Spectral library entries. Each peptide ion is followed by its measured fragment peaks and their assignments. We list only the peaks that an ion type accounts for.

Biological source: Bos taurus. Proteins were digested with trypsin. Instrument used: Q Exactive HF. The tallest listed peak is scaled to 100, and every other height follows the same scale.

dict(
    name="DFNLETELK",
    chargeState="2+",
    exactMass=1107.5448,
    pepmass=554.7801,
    peaks=[(84.045, 5, "imm. E-H2O"), (84.081, 6, "imm. K-NH3"), (86.097, 55, "imm. L/I"), (87.056, 15, "imm. N"), (88.040, 14, "a1"), (120.081, 32, "imm. F"), (129.102, 12, "y1-H2O"), (130.086, 7, "y1-NH3"), (147.113, 14, "y1"), (235.107, 100, "a2"), (260.198, 8, "y2"), (263.101, 18, "b2"), (377.144, 11, "b3"), (490.281, 6, "y4"), (619.325, 14, "y5"), (732.405, 16, "y6"), (829.422, 10, "y7-NH3"), (846.454, 22, "y7")]
)
Certainty: 99%

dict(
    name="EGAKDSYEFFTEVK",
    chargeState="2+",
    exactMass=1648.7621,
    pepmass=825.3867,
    peaks=[(120.081, 28, "imm. F"), (129.102, 100, "y1-H2O"), (130.086, 17, "y1-NH3"), (136.076, 13, "imm. Y"), (147.113, 29, "y1"), (187.071, 10, "b2"), (200.140, 15, "internal AK"), (231.097, 8, "internal TE"), (246.181, 39, "y2"), (357.212, 9, "y3-H2O"), (368.192, 5, "b4-H2O"), (375.224, 11, "y3"), (476.271, 16, "y4"), (483.219, 20, "b5-H2O"), (501.231, 6, "b5"), (623.335, 7, "y5"), (629.269, 11, "b11-H2O++"), (638.270, 5, "b11++"), (696.838, 12, "y11++"), (760.877, 6, "y13++"), (770.411, 9, "y6"), (816.384, 51, "parent-H2O++"), (880.375, 7, "b8"), (899.437, 8, "y7"), (1009.425, 6, "b9-H2O"), (1062.500, 15, "y8"), (1149.545, 17, "y9"), (1156.483, 6, "b10-H2O"), (1264.572, 33, "y10")]
)
Certainty: 99%

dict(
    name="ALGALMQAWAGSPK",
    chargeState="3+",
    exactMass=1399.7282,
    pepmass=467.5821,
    peaks=[(101.071, 27, "imm. Q"), (104.053, 23, "imm. M"), (129.066, 10, "internal GA"), (129.102, 18, "y1-H2O"), (147.113, 15, "y1"), (157.133, 100, "a2"), (159.091, 47, "imm. W"), (185.129, 32, "b2"), (226.154, 16, "y2-H2O"), (242.150, 46, "b3"), (244.165, 52, "y2"), (285.192, 9, "a4"), (313.187, 24, "b4"), (314.656, 16, "y6-NH3++"), (370.209, 16, "y4-H2O"), (388.215, 14, "y4"), (426.272, 20, "b5"), (459.255, 70, "y5"), (645.331, 44, "y6"), (716.369, 36, "y7"), (844.429, 10, "y8"), (975.478, 14, "y9")]
)
Certainty: 99%